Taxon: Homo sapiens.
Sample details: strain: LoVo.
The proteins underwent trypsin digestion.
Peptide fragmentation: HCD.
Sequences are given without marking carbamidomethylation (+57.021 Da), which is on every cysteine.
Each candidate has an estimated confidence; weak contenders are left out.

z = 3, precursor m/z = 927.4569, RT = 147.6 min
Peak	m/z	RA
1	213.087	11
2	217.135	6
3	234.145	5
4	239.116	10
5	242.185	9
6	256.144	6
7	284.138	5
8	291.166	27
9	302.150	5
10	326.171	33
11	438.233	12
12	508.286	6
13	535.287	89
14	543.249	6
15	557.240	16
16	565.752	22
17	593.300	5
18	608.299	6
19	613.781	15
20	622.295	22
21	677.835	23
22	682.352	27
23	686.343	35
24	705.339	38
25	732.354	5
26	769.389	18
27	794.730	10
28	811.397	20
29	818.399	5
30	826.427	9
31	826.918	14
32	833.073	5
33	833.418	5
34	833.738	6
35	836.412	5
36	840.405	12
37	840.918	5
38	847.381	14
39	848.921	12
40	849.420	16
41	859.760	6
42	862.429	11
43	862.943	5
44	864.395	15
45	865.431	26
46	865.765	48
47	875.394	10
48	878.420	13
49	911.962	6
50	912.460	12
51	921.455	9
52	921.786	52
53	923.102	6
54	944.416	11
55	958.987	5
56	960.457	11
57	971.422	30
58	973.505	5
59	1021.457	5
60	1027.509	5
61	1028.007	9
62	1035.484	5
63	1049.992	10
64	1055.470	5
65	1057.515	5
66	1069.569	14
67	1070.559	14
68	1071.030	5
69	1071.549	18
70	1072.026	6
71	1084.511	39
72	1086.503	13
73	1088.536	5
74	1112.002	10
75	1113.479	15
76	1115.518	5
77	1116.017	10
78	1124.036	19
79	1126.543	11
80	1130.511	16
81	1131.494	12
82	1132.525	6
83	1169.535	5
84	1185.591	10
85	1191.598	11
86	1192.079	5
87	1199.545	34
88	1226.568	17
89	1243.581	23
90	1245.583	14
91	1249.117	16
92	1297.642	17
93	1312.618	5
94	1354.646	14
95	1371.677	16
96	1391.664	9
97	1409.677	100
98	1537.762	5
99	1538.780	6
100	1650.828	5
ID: WPDLQSHHELKPLDICEFPFGSK (0.99)
Chemical formula: C128H186N32O36S
Calculated mass: 2779.3428 Da
Precursor error: +2.2 ppm
Backbone bonds with an ion: 19 of 22
Protein: Mothers against decapentaplegic homolog 5 (SMAD5, Q99717)
Protein positions: 95-117
Precursor neutral mass: 2779.349 Da
Stretches of unproven order: L4-Q5, H8-E9, S22-K23
Peak identities: 213.087 [internal-PD]; 234.145 [y_2]; 242.185 [internal-LK]; 256.144 [a_2]; 284.138 [b_2]; 291.166 [y_3]; 302.150 [internal-PFG]; 326.171 [internal-PDL]; 438.233 [y_4]; 508.286 [internal-HELK]; 535.287 [y_5]; 557.240 [b_9-17^2+]; 565.752 [b_9^2+]; 613.781 [b_10-17^2+]; 622.295 [b_10^2+]; 677.835 [b_11-17^2+]; 682.352 [y_6]; 686.343 [b_11^2+]; 705.339 [y_12^2+]; 769.389 [y_13^2+]; 794.730 [y_20^3+]; 811.397 [y_7]; 833.073 [y_21^3+]; 840.405 [b_14-17^2+]; 847.381 [b_7-17]; 848.921 [b_14^2+]; 849.420 [b_14^2+ iso1]; 864.395 [b_7]; 865.431 [y_22^3+]; 865.765 [y_22^3+ iso1]; 921.455 [p-18^3+]; 921.786 [p-17^3+]; 958.987 [y_16^2+]; 971.422 [y_8]; 1027.509 [y_17^2+]; 1028.007 [y_17^2+ iso1]; 1049.992 [b_17^2+]; 1071.030 [y_18^2+]; 1084.511 [y_9]; 1113.479 [b_9-17]; 1126.543 [y_19-17^2+]; 1130.511 [b_9]; 1191.598 [y_20^2+]; 1199.545 [y_10]; 1226.568 [b_10-17]; 1243.581 [b_10]; 1245.583 [b_20^2+]; 1249.117 [y_21^2+]; 1297.642 [y_22^2+]; 1312.618 [y_11]; 1354.646 [b_11-17]; 1371.677 [b_11]; 1391.664 [y_12-18]; 1409.677 [y_12]; 1537.762 [y_13]; 1650.828 [y_14]